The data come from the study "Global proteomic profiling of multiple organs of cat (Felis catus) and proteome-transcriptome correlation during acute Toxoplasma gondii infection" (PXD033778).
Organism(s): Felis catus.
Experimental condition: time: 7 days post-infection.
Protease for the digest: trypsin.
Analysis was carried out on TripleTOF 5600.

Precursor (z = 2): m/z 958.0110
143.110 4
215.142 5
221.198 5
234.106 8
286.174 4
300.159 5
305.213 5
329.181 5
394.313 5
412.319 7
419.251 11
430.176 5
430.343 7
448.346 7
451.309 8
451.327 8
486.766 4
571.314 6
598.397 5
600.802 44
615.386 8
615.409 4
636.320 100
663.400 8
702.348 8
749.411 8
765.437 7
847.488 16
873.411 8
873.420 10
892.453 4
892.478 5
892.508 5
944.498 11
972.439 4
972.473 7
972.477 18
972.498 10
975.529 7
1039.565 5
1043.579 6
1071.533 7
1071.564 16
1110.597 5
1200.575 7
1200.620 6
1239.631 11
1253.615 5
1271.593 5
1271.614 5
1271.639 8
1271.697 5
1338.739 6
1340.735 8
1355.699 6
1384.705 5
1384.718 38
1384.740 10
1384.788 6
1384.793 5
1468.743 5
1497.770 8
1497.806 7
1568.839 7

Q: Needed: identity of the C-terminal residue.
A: Asparagine, written N.

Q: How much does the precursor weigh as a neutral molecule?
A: Subtract 1.00728 from the m/z and multiply the result by 2: 1914.007 Da.

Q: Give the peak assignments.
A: 234.106 -> y2, 571.314 -> b2, 702.348 -> b3, 873.420 -> b5, 972.477 -> b6, 1071.564 -> b7, 600.802 -> b8^2+, 1271.639 -> b9, 636.320 -> b9^2+, 1384.718 -> b10, 1497.806 -> b11, 749.411 -> b11^2+, 1568.839 -> b12, 329.181 -> y3-H2O, 1253.615 -> b9-H2O, 944.498 -> a6, 286.174 -> internal ALT, 305.213 -> cleaved tag

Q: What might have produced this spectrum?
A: [iTRAQ8plex]-EHMGNVVEALIALTN - 0.99

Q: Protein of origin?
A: Nascent polypeptide-associated complex subunit alpha-like UBA domain-containing protein (HYPK, A0ABI8ABW3), residues 107 to 121.

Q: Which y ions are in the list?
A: y2.

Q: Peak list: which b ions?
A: b2, b3, b5, b6, b7, b8, b9, b10, b11 and b12.

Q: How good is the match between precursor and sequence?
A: The m/z calculates to 958.0167, so the error is -5.9 ppm.